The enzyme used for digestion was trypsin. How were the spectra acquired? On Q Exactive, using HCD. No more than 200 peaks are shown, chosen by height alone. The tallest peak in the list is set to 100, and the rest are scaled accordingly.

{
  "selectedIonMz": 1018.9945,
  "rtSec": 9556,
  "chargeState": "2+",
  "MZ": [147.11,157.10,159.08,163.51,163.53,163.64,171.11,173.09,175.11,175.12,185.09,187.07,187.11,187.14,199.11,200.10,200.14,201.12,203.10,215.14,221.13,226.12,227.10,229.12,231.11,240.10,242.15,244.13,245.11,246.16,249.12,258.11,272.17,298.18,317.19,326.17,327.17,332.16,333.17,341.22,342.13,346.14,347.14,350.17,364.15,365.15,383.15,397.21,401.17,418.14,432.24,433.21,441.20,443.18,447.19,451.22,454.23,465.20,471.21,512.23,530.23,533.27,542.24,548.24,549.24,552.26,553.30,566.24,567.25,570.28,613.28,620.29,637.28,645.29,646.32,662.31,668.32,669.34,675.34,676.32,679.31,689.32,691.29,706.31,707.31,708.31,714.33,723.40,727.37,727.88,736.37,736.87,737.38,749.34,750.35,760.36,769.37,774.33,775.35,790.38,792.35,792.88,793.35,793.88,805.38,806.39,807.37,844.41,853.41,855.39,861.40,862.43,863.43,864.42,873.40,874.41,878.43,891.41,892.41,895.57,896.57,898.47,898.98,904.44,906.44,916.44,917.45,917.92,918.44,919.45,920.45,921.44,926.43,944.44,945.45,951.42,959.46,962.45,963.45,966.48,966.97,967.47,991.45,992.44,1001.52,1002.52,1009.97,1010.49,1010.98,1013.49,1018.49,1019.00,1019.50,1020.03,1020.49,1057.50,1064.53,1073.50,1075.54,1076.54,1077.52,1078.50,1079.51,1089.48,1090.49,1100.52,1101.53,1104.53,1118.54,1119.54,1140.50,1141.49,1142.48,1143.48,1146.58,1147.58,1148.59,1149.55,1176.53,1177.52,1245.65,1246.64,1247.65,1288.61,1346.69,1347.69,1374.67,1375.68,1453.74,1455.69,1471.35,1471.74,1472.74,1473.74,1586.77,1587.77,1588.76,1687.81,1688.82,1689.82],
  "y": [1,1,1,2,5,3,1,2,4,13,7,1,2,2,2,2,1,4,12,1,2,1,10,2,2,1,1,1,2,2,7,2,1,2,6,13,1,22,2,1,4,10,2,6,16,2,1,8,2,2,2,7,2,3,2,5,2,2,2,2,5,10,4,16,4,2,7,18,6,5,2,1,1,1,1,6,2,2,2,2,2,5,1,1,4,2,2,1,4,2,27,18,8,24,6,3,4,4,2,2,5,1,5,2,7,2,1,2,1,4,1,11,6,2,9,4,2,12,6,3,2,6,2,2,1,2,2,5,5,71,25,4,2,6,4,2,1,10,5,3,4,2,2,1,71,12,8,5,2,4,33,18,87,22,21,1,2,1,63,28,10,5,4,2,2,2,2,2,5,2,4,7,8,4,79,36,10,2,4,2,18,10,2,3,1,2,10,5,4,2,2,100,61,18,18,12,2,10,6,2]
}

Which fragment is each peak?
919.45,y(9)
1075.54,y(10)
1146.58,y(11)
1245.65,y(12)
1374.67,y(13)
1471.74,y(14)
736.37,y(14)++
1586.77,y(15)
793.88,y(15)++
1687.81,y(16)
844.41,y(16)++
203.10,b(2)
350.17,b(3)
451.22,b(4)
566.24,b(5)
792.35,b(7)
891.41,b(8)
962.45,b(9)
1118.54,b(10)
959.46,b(18)++
173.09,y(2)-H2O
1453.74,y(14)-H2O
727.37,y(14)-H2O++
185.09,b(2)-H2O
332.16,b(3)-H2O
433.21,b(4)-H2O
548.24,b(5)-H2O
645.29,b(6)-H2O
774.33,b(7)-H2O
873.40,b(8)-H2O
944.44,b(9)-H2O
1100.52,b(10)-H2O
1101.53,b(10)-NH3
175.11,a(2)
1009.97,precursor-H2O++
1019.00,precursor++
157.10,internal VG
159.08,internal DA-CO
171.11,internal VA
187.07,internal DA
199.11,internal PE-CO
201.12,internal EV-CO
221.13,internal TF-CO
227.10,internal PE
229.12,internal EV
231.11,internal TF-H2O
249.12,internal TF
326.17,internal PEV
342.13,internal DPE
346.14,internal FTD-H2O
364.15,internal FTD
397.21,internal PEVA
441.20,internal DPEV
443.18,internal TDPE
465.20,internal TFTD
327.17,internal PEV 13C
333.17,b(3)-H2O 13C
347.14,internal FTD-H2O 13C
365.15,internal FTD 13C
549.24,b(5)-H2O 13C
567.25,b(5) 13C
727.88,y(14)-H2O++ 13C
736.87,y(14)++ 13C
737.38,y(14)++ 13C2
793.35,b(7) 13C
892.41,b(8) 13C
920.45,y(9) 13C
945.45,b(9)-H2O 13C
963.45,b(9) 13C
1076.54,y(10) 13C
1119.54,b(10) 13C
1147.58,y(11) 13C
1148.59,y(11) 13C2
1246.64,y(12) 13C
1247.65,y(12) 13C2
1472.74,y(14) 13C
1473.74,y(14) 13C2
1587.77,y(15) 13C
1588.76,y(15) 13C2
1688.82,y(16) 13C
1689.82,y(16) 13C2

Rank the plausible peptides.
  TTFTDPEVARVGLNETDAT [almost certain]